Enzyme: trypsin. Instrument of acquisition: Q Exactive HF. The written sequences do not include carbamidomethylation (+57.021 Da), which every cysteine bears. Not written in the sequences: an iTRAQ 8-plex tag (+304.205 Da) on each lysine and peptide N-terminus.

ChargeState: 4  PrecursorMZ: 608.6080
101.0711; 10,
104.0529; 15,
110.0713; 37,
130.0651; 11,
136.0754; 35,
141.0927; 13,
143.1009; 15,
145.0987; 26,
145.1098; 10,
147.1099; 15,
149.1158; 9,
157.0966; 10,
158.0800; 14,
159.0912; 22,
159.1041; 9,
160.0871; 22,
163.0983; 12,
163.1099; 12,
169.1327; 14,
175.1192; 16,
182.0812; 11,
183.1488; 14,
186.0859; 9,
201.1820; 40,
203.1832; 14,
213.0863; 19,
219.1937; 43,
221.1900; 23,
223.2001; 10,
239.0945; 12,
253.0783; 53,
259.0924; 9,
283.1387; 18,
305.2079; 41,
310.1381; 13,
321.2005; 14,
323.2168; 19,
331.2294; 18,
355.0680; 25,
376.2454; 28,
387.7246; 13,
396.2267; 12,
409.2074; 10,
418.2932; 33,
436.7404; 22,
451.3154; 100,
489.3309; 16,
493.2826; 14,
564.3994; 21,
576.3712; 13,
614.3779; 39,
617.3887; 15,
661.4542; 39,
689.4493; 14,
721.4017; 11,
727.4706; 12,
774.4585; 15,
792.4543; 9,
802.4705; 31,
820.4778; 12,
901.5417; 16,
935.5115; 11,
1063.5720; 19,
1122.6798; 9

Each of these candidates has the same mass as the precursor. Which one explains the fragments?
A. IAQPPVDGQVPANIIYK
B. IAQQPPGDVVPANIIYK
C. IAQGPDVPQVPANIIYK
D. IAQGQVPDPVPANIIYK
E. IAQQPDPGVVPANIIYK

D fits best. b and y ions that find a matching peak: 7 for A, 7 for B, 7 for C, 9 for D and 7 for E.

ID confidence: high
Peak labels:
101.0711 immonium Q
136.0754 immonium Y
283.1387 int(PAN)
310.1381 int(PDP)
409.2074 int(VPDP)
418.2932 b1
451.3154 y1
489.3309 b2
614.3779 y2
617.3887 b3
727.4706 y3
802.4705 b5
901.5417 b6
1122.6798 y7